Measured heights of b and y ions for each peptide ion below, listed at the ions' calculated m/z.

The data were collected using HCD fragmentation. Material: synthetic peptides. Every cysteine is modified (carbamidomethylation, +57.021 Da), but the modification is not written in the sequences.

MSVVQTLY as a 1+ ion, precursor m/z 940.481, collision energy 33
318.148:1000 b3+
417.217:474 b4+
219.080:351 b2+
295.165:175 y2+
182.081:140 y1+
646.323:123 b6+
396.213:105 y3+
545.275:105 b5+
524.271:70 y4+
759.407:18 b7+

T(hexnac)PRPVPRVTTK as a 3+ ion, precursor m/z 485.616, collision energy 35
604.378:1000 y5+
897.552:160 y8+
575.856:60 y10++
147.113:40 y1+
527.330:40 y9++
553.819:30 b8++
248.160:20 y2+
349.208:20 y3+
701.430:20 y6+
448.277:10 y4+

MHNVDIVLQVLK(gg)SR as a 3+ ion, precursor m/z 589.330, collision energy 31
617.373:1000 y4+
809.397:870 b7+
710.329:760 b6+
716.441:750 y5+
844.500:620 y6+
504.289:420 y3+
597.245:260 b5+
957.584:260 y7+
922.482:190 b8+
262.151:160 y2+
1050.540:140 b9+
405.202:130 b7++
269.107:120 b2+
175.119:80 y1+
461.744:80 b8++
482.218:80 b4+
309.190:70 y4++
383.150:70 b3+
358.724:60 y5++
479.296:60 y7++
422.754:30 y6++
1149.609:30 b10+
355.668:20 b6++
525.774:20 b9++
1056.652:20 y8+

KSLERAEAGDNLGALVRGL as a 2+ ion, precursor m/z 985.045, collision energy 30
912.562:1000 y9+
1057.527:750 b10+
756.418:250 y15++
890.987:250 b17++

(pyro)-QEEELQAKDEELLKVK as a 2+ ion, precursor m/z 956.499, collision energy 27
883.446:1000 b15++
499.167:740 b4+
1172.688:620 y10+
612.251:400 b5+
973.556:370 y8+
374.276:350 y3+
707.419:340 y12++
246.181:330 y2+
1101.651:330 y9+
1300.747:240 y11+
1538.722:240 b13+
1425.638:230 b12+
370.124:220 b3+
1054.469:220 b9+
771.940:210 y13++
811.347:200 b7+
1312.554:200 b11+
241.082:170 b2+
650.877:170 y11++
858.529:150 y7+
1666.817:140 b14+
487.360:130 y4+
600.444:130 y5+
147.113:120 y1+
1413.831:120 y12+
740.310:110 b6+
1183.511:90 b10+

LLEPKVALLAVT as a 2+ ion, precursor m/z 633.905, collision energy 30
1048.677:1000 b10+
864.555:620 b8+
227.175:580 b2+
219.134:530 y2+
977.639:440 b9+
489.323:340 b9++
120.066:250 y1+
356.218:240 b3+
751.471:200 b7+
524.842:180 b10++
432.781:170 b8++
911.592:80 y9+
680.434:60 b6+
1040.635:50 y10+
290.171:40 y3+
1147.745:30 b11+
376.239:20 b7++
403.255:20 y4+
456.300:10 y9++

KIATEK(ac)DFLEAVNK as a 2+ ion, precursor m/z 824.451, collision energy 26
703.862:1000 y12++
1406.716:370 y12+
261.156:40 y2+
760.404:40 y13++
1217.641:20 b10+
1288.678:20 b11+
1335.679:20 y11+
1387.747:20 b12+
431.261:10 y4+
644.843:10 b11++
820.456:10 y7+
828.446:10 b7+
935.483:10 y8+
1088.599:10 b9+
1105.589:10 y9+
1519.800:10 y13+

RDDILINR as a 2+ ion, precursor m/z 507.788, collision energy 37
175.119:1000 y1+
613.330:470 b5+
387.162:420 b3+
272.135:310 b2+
628.414:310 y5+
500.246:260 b4+
858.468:260 y7+
743.441:250 y6+
726.414:210 b6+
840.457:180 b7+
515.330:110 y4+
289.162:80 y2+
402.246:70 y3+

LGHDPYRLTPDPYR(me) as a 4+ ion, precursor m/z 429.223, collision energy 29
449.251:1000 y3+
527.277:710 b9++
225.129:300 y3++
352.198:290 y2+
476.754:180 b8++
189.135:160 y1+
420.212:150 b7++
423.199:140 b4+
308.172:100 b3+
212.103:80 b4++
646.343:70 y10++
633.317:60 b11++
351.854:50 b9+++
431.231:40 y10+++
564.278:40 y4+
534.267:30 y13+++
318.171:20 b8+++
331.169:20 y5++
661.330:20 y5+
703.857:20 y11++
952.500:10 b8+

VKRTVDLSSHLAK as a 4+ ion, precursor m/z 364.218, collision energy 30
147.113:1000 y1+
642.357:881 y6+
218.150:619 y2+
452.265:548 y12+++
331.234:524 y3+
555.325:524 y5+
468.293:333 y4+
321.682:310 y6++
234.650:286 y4++
378.224:238 y7++
278.166:214 y5++
350.211:214 b6++
485.319:214 b4+
562.315:214 b10++
699.415:167 b6+
409.567:119 y11+++
755.441:119 y7+
375.212:95 b10+++
435.738:95 y8++
450.269:95 b8++
493.785:95 b9++
613.846:95 y11++
870.468:95 y8+
406.753:71 b7++
812.499:48 b7+
243.163:24 b4++

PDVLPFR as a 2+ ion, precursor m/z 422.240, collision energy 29
746.420:1000 y6+
213.087:750 b2+
419.240:740 y3+
631.393:740 y5+
532.324:470 y4+
312.155:450 b3+
175.119:160 y1+
322.187:30 y2+
425.239:30 b4+

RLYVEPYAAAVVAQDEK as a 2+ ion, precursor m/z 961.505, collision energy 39
661.367:1000 b5+
496.764:690 b8++
1134.594:680 b10+
276.155:450 y2+
921.483:420 b7+
992.520:410 b8+
147.113:380 y1+
391.182:330 y3+
1063.557:310 b9+
1233.663:310 b11+
590.278:300 y5+
532.282:210 b9++
1646.854:150 b15+
689.346:120 y6+
1403.768:110 b13+
519.241:100 y4+
758.420:100 b6+
1332.731:100 b12+
567.801:80 b10++
433.256:60 b3+
788.415:30 y7+
859.452:30 y8+
888.452:30 b16++
930.489:20 y9+

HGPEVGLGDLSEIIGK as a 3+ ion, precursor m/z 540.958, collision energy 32
577.273:1000 b6+
646.377:520 y6+
931.509:400 y9+
862.405:390 b9+
204.134:240 y2+
421.183:220 b4+
317.218:210 y3+
520.251:170 b5+
759.461:160 y7+
690.357:140 b7+
559.345:110 y5+
874.488:110 y8+
430.302:100 y4+
289.140:70 b6++
195.088:50 b2+
260.629:50 b5++
747.378:50 b8+
1191.564:50 b12+
147.113:30 y1+
345.682:30 b7++
380.234:30 y7++
975.489:30 b10+
374.193:20 b8++
1101.615:20 y11+
1304.648:20 b13+